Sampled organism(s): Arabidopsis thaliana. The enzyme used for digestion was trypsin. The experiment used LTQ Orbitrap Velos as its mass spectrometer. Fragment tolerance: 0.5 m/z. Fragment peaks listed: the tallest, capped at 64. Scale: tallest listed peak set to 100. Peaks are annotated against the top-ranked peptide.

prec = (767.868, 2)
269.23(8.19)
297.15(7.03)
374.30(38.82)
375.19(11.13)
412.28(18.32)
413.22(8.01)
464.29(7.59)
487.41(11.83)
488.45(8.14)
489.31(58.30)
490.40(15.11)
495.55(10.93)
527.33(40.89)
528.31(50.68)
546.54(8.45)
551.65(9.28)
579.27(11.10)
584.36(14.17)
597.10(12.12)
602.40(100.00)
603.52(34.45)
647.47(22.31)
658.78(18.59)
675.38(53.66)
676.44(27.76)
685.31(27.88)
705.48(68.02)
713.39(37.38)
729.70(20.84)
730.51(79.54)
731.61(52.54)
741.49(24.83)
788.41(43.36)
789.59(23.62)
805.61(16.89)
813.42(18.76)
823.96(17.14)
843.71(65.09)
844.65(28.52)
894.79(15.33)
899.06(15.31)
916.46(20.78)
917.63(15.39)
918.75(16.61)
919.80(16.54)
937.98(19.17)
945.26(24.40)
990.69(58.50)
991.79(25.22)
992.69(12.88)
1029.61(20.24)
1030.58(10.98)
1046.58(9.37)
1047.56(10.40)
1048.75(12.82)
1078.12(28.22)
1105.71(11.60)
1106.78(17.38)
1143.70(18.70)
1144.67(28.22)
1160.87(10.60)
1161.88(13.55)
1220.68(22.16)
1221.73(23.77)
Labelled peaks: {"b2-H2O": 297.15, "y3": 374.30, "y3 M+1": 375.19, "b3-H2O": 412.28, "y4": 489.31, "y4 M+1": 490.40, "b4-H2O": 527.33, "b4-NH3": 528.31, "y5-H2O": 584.36, "y5": 602.40, "y5 M+1": 603.52, "b5-NH3": 675.38, "b5-NH3 M+1": 676.44, "y6": 730.51, "b6-NH3": 788.41, "b6-NH3 M+1": 789.59, "y7": 843.71, "y7 M+1": 844.65, "b7-NH3": 916.46, "b7-NH3 M+1": 917.63, "y8": 990.69, "y8 M+1": 991.79, "b8-NH3": 1029.61, "b8-NH3 M+1": 1030.58, "b8": 1046.58, "y9": 1105.71, "b9-H2O": 1143.70, "b9-NH3": 1144.67, "y10": 1220.68}
Candidate: QWDDFLQLDAQR - almost certain
Elemental formula: C68H99N19O22
Explained intensity: 59%
Cleavages seen: 8 of 11
Precursor neutral mass: 1533.721 Da